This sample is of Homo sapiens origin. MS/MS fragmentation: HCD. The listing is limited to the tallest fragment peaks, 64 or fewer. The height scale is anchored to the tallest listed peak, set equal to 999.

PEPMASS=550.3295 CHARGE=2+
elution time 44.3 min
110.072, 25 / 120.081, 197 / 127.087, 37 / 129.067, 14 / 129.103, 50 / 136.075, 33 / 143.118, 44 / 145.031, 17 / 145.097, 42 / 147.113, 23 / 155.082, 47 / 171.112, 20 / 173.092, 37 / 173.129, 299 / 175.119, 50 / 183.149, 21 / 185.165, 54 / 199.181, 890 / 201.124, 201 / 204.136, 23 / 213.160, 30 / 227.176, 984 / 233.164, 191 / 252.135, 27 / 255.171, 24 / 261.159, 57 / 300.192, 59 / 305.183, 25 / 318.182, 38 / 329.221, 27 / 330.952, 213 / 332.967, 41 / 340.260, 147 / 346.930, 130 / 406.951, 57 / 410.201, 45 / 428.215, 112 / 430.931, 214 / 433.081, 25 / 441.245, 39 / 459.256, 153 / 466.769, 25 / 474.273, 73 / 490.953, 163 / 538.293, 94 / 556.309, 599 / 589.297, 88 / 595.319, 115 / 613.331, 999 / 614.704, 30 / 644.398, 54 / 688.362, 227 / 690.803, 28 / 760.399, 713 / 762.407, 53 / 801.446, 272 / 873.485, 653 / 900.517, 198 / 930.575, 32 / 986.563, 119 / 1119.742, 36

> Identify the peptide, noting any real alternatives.
ILLFGPPGTGK
Reliability: 0.99
Next best: none in contention

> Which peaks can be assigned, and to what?
immonium F = 120.08 | int GP-CO = 127.09 | y1-H2O = 129.10 | y1 = 147.11 | int GP = 155.08 | a2 = 199.18 | y2 = 204.14 | b2 = 227.18 | int LF-CO = 233.16 | int GPP = 252.14 | int LF = 261.16 | y3 = 305.18 | int LFG = 318.18 | b3 = 340.26 | int PPGTG = 410.20 | y5-H2O = 441.25 | y5 = 459.26 | y6 = 556.31 | y7-H2O = 595.32 | y7 = 613.33 | y8 = 760.40 | y9 = 873.49 | y10 = 986.56

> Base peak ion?
That peak, m/z 613.331, is y7: the last 7 residues (GPPGTGK), charge 1+.

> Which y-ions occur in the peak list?
y1, y2, y3, y5, y6, y7, y8, y9 and y10.

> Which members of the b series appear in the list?
b2 and b3.

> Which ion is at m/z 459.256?
m/z 459.256 = y5; the last 5 residues (PGTGK), charge 1+.